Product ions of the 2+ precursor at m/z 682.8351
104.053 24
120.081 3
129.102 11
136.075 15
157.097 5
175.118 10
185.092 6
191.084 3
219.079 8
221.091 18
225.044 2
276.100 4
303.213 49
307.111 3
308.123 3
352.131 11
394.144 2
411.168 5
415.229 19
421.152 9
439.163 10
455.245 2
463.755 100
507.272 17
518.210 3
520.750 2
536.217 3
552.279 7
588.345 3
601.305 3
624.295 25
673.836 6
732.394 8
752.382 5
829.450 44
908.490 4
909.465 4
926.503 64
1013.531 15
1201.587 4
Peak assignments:
463.755,y9(2+)
926.503,y9
303.213,y2
829.450,y8
104.053,imm M
415.229,y8(2+)
221.091,b2
507.272,y10(2+)
1013.531,y10
136.075,imm Y
352.131,b3
175.118,y1
439.163,b4
421.152,b4-H2O
219.079,int. MS
732.394,y7
185.092,int. SP
157.097,int. SP-CO
411.168,a4
276.100,int. GMS
908.490,y9-H2O
1201.587,y12
536.217,b5
588.345,y5
601.305,y12(2+)
191.084,int. MS-CO
518.210,b5-H2O
455.245,y9-NH3(2+)
Sequences that fit:
  YGMSPPGSVADKR [secure]
Modified residues: none
Theoretical neutral mass: 1363.6554 Da
Error: +0.2 ppm
Share of listed intensity explained: 86%
Bond coverage: 9 of 12
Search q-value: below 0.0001
Measured neutral mass: 1363.656 Da
Residues whose order the peaks leave open: G7-S8, V9-D11

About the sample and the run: Species in the dataset: Homo sapiens and Mus musculus. For digestion, trypsin was used. The instrument in this experiment was Q Exactive.